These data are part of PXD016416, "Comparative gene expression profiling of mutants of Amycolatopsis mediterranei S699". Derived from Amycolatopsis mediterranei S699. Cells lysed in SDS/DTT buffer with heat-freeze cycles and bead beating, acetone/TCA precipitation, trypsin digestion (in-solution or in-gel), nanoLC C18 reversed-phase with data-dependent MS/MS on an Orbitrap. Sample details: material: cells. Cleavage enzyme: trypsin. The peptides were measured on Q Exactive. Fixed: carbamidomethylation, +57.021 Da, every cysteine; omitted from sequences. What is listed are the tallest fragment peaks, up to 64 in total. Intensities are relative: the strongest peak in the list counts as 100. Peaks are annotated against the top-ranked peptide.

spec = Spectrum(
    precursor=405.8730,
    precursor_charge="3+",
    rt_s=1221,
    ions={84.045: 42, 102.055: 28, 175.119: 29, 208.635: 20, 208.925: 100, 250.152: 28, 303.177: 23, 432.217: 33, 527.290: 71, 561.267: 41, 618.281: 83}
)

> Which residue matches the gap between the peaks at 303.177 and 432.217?
The two peaks differ by 129.040; this matches glutamate (E), residue mass 129.043.

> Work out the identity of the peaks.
{"175.119": "y(1)", "303.177": "y(2)", "432.217": "y(3)", "561.267": "y(4)", "618.281": "y(5)", "527.290": "b(4)", "84.045": "imm E-H2O", "102.055": "imm E"}

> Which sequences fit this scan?
LREQAGEEQR (confidence 99%)

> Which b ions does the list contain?
b4.

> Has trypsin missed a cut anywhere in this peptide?
Missed cleavages: 1; C-terminal to R2.

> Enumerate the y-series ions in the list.
y1, y2, y3, y4 and y5.